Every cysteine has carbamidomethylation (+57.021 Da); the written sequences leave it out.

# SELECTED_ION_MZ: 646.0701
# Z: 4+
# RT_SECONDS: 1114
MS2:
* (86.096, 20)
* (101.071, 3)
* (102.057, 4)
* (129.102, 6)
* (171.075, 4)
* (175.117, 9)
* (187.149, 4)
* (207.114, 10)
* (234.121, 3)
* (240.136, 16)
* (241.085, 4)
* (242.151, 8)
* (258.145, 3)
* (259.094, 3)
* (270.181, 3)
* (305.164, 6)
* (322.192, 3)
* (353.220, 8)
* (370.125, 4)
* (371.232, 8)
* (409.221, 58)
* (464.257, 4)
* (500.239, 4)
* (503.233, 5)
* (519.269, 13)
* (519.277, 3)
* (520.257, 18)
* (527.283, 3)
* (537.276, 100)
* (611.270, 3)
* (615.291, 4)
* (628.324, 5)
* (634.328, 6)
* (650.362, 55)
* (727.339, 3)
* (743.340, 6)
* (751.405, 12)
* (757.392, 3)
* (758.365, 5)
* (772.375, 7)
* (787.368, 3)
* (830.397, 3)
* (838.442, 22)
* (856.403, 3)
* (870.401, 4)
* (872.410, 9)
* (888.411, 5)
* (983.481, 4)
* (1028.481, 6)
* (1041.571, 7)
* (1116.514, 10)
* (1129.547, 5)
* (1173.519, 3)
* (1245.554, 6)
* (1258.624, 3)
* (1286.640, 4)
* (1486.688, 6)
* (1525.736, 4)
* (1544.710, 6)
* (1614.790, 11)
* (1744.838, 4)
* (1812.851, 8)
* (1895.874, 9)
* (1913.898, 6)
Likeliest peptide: EKLQEEMLQREEAESTLQSFR (secure)
Elemental formula: C108H177N31O40S; Calculated mass: 2580.2490 Da; Mass error: +0.9 ppm; Explained intensity: 74%; Cleavages seen: 14 of 20; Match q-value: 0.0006; Protein: Vimentin (VIM, P48616); Species: Bos taurus; Residues whose order the peaks leave open: E1-K2, Q4-E5, E6-M7, L8-Q9, R10-E12
Fragment ions: 537.276 -> y4, 409.221 -> y3, 650.362 -> y5, 838.442 -> y7, 86.096 -> imm(L/I), 520.257 -> y4-NH3, 240.136 -> b2-H2O, 519.269 -> y4-H2O, 751.405 -> y6, 1614.790 -> b13, 175.117 -> y1, 872.410 -> b14++, 1812.851 -> b15-H2O, 242.151 -> LQ internal, 353.220 -> b3-H2O, 371.232 -> b3, 772.375 -> b12++, 305.164 -> y2-NH3, 1913.898 -> b16-H2O, 634.328 -> b10-H2O++, 1129.547 -> b9, 888.411 -> b7, 628.324 -> b5, 102.057 -> a1, 870.401 -> b7-H2O, 983.481 -> b8-H2O, 1525.736 -> b12-H2O, 101.071 -> imm(Q), 258.145 -> b2, 259.094 -> EE internal, 322.192 -> y2

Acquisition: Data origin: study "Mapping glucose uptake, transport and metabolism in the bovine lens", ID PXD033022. This one is from Bos taurus. The digest was prepared with trypsin. Recorded on TripleTOF 5600.